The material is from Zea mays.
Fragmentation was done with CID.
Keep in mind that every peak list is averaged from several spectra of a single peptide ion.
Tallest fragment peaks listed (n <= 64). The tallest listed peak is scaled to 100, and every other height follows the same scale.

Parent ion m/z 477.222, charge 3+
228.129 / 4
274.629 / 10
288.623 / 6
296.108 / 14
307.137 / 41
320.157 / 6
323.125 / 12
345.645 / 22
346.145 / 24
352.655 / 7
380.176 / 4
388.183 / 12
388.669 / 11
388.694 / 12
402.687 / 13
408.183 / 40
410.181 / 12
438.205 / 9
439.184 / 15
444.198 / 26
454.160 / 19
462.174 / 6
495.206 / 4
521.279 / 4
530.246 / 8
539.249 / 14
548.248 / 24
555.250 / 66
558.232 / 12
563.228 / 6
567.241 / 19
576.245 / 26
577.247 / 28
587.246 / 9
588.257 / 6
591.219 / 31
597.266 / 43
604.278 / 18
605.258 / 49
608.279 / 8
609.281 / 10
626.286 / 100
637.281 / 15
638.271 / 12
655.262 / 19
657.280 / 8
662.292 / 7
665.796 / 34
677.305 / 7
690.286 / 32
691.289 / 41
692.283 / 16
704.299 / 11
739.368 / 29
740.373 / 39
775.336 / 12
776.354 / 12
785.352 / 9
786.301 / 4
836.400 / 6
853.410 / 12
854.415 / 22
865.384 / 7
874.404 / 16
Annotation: y2 (307.137), y3 (408.183), y4 (555.250), y5 (626.286), y6 (739.368), y7 (854.415), y10²⁺ (597.266), y11²⁺ (665.796), y11³⁺ (444.198), b4 (439.184), b5 (576.245), b5²⁺ (288.623), b6 (691.289), b6²⁺ (346.145), b7²⁺ (402.687), b8²⁺ (438.205), y5-H2O (608.279), y5-NH3 (609.281), y7-H2O (836.400), y10-H2O²⁺ (588.257), y11-NH3²⁺ (657.280), b5-H2O (558.232), a5 (548.248), internal AFT (320.157), b6 iso1 (692.283)
Best candidate: VHDSHN(deam)IAFTC(cam)K (prob. 99%)
Modifications: deamidation on N6 and carbamidomethylation on C11; Formula: C61H92N18O20S; Calculated mass: 1428.6456 Da; Intensity explained: 53%